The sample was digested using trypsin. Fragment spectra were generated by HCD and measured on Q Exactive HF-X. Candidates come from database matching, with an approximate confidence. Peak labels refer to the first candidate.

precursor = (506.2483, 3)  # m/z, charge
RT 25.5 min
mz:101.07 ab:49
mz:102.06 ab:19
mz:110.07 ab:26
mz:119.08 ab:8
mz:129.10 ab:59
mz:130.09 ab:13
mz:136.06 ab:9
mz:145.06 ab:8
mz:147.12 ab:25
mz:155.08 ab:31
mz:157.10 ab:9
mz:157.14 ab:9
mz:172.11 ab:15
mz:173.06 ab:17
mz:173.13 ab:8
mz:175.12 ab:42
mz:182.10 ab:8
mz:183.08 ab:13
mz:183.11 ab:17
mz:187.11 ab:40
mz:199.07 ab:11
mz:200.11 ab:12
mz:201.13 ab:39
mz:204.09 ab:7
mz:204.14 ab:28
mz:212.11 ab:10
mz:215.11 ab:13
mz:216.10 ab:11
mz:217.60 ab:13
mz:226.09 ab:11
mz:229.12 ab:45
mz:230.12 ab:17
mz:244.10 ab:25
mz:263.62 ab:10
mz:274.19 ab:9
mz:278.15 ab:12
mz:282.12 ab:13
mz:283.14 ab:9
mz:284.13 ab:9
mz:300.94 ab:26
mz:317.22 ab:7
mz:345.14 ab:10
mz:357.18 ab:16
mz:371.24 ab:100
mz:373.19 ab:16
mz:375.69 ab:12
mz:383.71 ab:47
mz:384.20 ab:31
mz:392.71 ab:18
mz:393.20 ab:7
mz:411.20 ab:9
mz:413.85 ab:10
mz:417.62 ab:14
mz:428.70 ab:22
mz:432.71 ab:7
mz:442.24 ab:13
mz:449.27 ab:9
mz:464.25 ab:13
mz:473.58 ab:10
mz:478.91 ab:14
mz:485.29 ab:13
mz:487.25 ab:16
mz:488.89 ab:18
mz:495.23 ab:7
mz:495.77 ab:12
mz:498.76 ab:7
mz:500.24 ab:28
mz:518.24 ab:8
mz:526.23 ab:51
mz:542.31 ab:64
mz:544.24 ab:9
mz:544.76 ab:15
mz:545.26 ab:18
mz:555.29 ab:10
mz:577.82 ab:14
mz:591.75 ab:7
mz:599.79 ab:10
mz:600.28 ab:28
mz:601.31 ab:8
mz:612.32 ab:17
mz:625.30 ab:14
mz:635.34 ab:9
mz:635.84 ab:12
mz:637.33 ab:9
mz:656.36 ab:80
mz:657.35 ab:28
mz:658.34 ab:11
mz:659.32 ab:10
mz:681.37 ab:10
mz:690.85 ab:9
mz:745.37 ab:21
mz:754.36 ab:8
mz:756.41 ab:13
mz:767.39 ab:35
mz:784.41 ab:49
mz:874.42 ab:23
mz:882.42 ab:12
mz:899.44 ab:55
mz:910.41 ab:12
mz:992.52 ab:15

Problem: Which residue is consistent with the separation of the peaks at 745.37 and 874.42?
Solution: They sit 129.05 apart, and that matches glutamate (E) (residue mass 129.04).

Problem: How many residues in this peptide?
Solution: A total of 14 residues.

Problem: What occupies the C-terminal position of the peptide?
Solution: K (lysine).

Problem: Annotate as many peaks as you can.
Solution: y(1) = 147.12 | y(2) = 204.14 | y(3) = 317.22 | y(4) = 464.25 | y(5) = 601.31 | y(6) = 658.34 | y(7) = 745.37 | y(7) 2+ = 373.19 | y(8) = 874.42 | y(9) 2+ = 487.25 | y(10) 2+ = 544.76 | y(12) 2+ = 659.32 | b(2) = 200.11 | b(5) = 544.24 | y(1)-H2O = 129.10 | y(1)-NH3 = 130.09 | y(2)-NH3 = 187.11 | y(7)-CH4SO = 681.37 | y(8)-H2O 2+ = 428.70 | y(11)-H2O 2+ = 599.79 | y(11)-NH3 2+ = 600.28 | b(2)-H2O = 182.10 | b(2)-NH3 = 183.08 | b(3)-H2O = 283.14 | b(3)-NH3 = 284.13 | b(4)-H2O = 411.20 | b(5)-H2O = 526.23 | b(6)-H2O = 625.30 | b(10)-H2O 2+ = 518.24 | b(11)-H2O 2+ = 591.75 | a(1) = 101.07 | a(2) = 172.11 | precursor-H2O 3+ = 500.24 | int SGH = 282.12 | int TQD = 345.14 | immonium E = 102.06 | immonium H = 110.07 | y(10) 2+ isotope = 545.26

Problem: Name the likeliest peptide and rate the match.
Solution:
* QATQDVESGHM[Oxidation]IGK (very strong)

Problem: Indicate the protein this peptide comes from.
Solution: Zinc-type alcohol dehydrogenase-like protein (KII88_06370, A0AB35FZQ7, Leuconostoc gelidum), residues 333 to 346.

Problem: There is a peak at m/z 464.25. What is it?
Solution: You are looking at y(4) at m/z 464.25, which corresponds to the last 4 residues (MIGK), charge 1+.

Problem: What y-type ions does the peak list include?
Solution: y1, y2, y3, y4, y5, y6, y7, y8, y9, y10 and y12.

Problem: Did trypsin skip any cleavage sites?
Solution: There are none.